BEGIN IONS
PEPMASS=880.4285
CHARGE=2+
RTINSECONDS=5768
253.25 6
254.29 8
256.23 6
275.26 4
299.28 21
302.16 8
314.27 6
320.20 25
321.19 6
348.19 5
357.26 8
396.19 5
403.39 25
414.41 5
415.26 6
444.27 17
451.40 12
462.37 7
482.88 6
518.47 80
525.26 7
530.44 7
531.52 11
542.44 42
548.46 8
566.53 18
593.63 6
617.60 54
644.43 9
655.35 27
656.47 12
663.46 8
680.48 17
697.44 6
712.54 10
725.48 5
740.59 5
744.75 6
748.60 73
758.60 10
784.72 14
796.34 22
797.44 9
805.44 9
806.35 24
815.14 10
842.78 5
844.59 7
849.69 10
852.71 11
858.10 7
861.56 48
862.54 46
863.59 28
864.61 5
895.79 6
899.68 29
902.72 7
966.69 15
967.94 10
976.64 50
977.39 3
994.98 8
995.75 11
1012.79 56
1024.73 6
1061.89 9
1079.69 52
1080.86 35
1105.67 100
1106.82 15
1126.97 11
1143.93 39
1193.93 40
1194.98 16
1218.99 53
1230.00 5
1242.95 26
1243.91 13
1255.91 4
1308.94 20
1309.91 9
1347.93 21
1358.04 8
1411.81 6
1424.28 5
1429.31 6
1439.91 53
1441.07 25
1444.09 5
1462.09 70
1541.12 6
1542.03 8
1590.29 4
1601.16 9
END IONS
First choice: [Carbamidomethyl]-LQNEIEDLMVDVER, probability 55%
Peaks accounted for: 403.39 -> y3; 518.47 -> y4; 617.60 -> y5; 748.60 -> y6; 861.56 -> y7; 976.64 -> y8; 1105.67 -> y9; 1218.99 -> y10; 1347.93 -> y11; 1462.09 -> y12; 299.28 -> b2; 542.44 -> b4; 655.35 -> b5; 784.72 -> b6; 899.68 -> b7; 1012.79 -> b8; 1143.93 -> b9; 1242.95 -> b10; 1358.04 -> b11; 844.59 -> y7-NH3; 1444.09 -> y12-H2O; 525.26 -> b4-NH3; 995.75 -> b8-NH3; 1439.91 -> b12-NH3; 656.47 -> b5 M+1; 1106.82 -> y9 M+1; 1243.91 -> b10 M+1; 1441.07 -> b12-NH3 M+1

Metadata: Organism of origin: Mus musculus. The proteins were cleaved with trypsin. Acquisition details: instrument LTQ Orbitrap Elite, fragmentation CID. Fragment m/z values are accurate only to about 0.5.